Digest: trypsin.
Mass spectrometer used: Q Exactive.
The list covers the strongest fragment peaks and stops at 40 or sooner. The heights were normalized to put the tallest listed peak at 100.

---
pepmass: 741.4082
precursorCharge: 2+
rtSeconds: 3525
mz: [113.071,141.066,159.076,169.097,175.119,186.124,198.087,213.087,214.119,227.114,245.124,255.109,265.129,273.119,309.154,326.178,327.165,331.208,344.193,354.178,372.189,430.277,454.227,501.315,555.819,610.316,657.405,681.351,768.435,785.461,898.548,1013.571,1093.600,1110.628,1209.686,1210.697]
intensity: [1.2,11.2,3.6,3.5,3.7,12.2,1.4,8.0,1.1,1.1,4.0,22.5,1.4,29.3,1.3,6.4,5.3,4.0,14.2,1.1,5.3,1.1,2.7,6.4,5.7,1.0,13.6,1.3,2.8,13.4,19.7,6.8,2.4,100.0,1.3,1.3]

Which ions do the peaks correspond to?
141.066 b2-18; 159.076 b2; 175.119 y1; 186.124 int NV-28; 213.087 int PD; 214.119 int NV; 245.124 a3; 255.109 b3-18; 273.119 b3; 331.208 y3; 344.193 a4; 354.178 b4-18; 372.189 b4; 430.277 y4; 454.227 int PDIQ; 501.315 y5; 555.819 y11^2; 610.316 int PDIQGV; 657.405 y7; 768.435 y8-17; 785.461 y8; 898.548 y9; 1013.571 y10; 1093.600 y11-17; 1110.628 y11; 1209.686 y12; 1210.697 y12 isotope

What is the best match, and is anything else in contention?
GTNVPDIQGVAVGVR
Confidence in the match: near certain

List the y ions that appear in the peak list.
y1, y3, y4, y5, y7, y8, y9, y10, y11 and y12.

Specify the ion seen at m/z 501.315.
The ion at m/z 501.315 is y5, corresponding to the last 5 residues (AVGVR), charge 1+.

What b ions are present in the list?
b2, b3 and b4.